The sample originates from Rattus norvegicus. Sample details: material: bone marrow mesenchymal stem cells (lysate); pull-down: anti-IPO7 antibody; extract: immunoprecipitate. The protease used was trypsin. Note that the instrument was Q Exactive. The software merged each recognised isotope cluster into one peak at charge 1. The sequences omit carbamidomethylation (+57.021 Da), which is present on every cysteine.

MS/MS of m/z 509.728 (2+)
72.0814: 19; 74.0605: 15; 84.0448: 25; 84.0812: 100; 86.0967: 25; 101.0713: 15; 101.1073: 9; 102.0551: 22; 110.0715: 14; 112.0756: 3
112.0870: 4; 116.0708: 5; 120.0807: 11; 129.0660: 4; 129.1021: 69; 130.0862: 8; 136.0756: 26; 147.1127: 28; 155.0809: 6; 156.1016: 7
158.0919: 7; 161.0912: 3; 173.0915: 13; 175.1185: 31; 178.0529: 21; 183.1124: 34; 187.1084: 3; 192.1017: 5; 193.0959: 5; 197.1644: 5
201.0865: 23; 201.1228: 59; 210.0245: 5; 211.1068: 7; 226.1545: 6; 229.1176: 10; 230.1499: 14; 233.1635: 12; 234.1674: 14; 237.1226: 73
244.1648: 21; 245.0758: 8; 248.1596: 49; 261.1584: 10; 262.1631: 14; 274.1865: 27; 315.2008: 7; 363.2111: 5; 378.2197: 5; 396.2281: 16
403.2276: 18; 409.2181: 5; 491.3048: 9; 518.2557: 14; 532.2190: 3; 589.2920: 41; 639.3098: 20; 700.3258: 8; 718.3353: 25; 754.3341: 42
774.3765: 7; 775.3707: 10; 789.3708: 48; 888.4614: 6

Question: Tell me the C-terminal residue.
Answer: Arginine [R].

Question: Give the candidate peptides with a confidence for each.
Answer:
- TYDETYAR 0.98

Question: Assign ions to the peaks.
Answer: 175.1185 y1 | 409.2181 y3 | 639.3098 y5 | 754.3341 y6 | 158.0919 y1-NH3 | 74.0605 a1 | 237.1226 a2 | 84.0448 E-H2O immonium | 102.0551 E immonium | 112.0870 R-NH3 immonium | 136.0756 Y immonium

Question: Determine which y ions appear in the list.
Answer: y1, y3, y5 and y6.

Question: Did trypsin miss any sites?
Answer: Zero.

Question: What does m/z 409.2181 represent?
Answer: That's y3 at m/z 409.2181, in other words the last 3 residues (YAR), charge 1+.

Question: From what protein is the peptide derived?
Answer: Protein phosphatase 1 regulatory subunit 12A (Ppp1r12a, Q10728), residues 762 to 769.